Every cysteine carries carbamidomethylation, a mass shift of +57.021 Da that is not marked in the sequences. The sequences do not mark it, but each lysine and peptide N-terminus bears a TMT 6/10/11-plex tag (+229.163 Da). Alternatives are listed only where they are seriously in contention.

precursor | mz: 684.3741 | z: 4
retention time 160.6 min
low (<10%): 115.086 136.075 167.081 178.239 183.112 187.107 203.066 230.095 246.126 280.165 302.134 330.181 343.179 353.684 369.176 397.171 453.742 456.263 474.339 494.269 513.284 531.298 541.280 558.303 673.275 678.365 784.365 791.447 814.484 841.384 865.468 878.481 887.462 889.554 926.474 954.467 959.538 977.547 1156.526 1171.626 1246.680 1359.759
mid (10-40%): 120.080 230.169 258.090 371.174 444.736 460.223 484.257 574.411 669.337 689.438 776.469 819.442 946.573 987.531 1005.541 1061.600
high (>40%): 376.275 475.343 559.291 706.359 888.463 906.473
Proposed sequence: DDVFLSVPCILGQN(+0.98)GISDVVK
Confidence: 0.99
Alternative assignments: none close
Modified residues: deamidation on N14; Elemental formula: C116[13C]8H202N26[15N]2O38S; Bond coverage: 16 of 20; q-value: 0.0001; Organism: Felis catus; Observed mass: 2733.467 Da; Stretches of unproven order: D1-D2, P8-I10, G12-Q13
Peak assignments: [(376.275, "y1"), (475.343, "y2"), (574.411, "y3"), (689.438, "y4"), (776.469, "y5"), (889.554, "y6"), (946.573, "y7"), (1061.600, "y8"), (1246.680, "y10"), (1359.759, "y11"), (865.468, "y14++"), (460.223, "b2"), (559.291, "b3"), (706.359, "b4"), (819.442, "b5"), (906.473, "b6"), (1005.541, "b7"), (541.280, "b3-H2O"), (888.463, "b6-H2O"), (987.531, "b7-H2O"), (678.365, "a4"), (791.447, "a5"), (878.481, "a6"), (977.547, "a7"), (187.107, "internal SV"), (203.066, "internal SD"), (230.095, "internal PC-CO"), (258.090, "internal PC"), (302.134, "internal SDV"), (371.174, "internal PCI"), (484.257, "internal PCIL"), (669.337, "internal PCILGQ"), (120.080, "immonium F"), (230.169, "whole tag")]

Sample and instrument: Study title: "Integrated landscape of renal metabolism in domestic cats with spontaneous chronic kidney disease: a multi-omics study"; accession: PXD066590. Sample: Felis catus. The sample: material: kidney cortex. Digestion: trypsin. Acquisition was done on Orbitrap Fusion Lumos.